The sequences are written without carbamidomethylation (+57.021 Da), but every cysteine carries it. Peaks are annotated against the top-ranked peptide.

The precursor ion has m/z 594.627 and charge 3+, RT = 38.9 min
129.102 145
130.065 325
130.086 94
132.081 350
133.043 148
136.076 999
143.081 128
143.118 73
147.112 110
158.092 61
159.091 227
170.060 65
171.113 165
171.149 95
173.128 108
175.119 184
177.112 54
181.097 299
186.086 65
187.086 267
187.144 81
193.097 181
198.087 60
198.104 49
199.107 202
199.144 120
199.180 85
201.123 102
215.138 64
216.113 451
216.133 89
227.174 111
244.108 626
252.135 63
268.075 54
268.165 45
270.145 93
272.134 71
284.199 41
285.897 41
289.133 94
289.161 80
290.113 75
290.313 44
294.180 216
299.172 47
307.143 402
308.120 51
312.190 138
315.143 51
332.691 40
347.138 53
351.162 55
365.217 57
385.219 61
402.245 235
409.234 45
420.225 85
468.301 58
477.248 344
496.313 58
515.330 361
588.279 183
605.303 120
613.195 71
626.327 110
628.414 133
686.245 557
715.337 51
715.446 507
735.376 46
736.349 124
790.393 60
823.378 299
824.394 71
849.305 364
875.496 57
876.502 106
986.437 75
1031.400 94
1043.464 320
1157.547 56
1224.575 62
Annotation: y_1-H2O = 129.102, y_1-NH3 = 130.086, C(cam) immonium = 133.043, Y immonium = 136.076, y_1 = 147.112, W immonium = 159.091, a_2 = 216.113, b_2 = 244.108, int(APT-H2O) = 252.135, int(APT) = 270.145, y_2-H2O = 289.133, y_2-NH3 = 290.113, int(PTL-H2O) = 294.180, int(QGL) = 299.172, y_2 = 307.143, int(PTL) = 312.190, b_3 = 315.143, int(SMQ) = 347.138, y_3 = 420.225, y_4 = 477.248, y_5-NH3 = 588.279, y_5 = 605.303, b_6 = 626.327, y_6 = 736.349, y_7 = 823.378, y_8 = 986.437, y_9 = 1043.464
Proposed peptides:
- GWAPTLIGYSMQGLCK - 0.99
Matched intensity: 45% | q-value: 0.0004 | Species: Mus musculus | Observed mass: 1780.859 Da | Order not shown by the fragments: G1-W2, P4-L6

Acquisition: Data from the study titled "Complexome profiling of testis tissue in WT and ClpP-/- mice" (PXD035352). Sample organism: Mus musculus. Recorded for this sample: run type: fraction series; material: testis mitochondria; genotype: ClpP knockout; extract: digitonin-solubilised mitochondrial complexes, blue native gel slice. Proteins were cut into peptides with trypsin. The peptide ions were fragmented by HCD; the mass spectrometer was Q Exactive.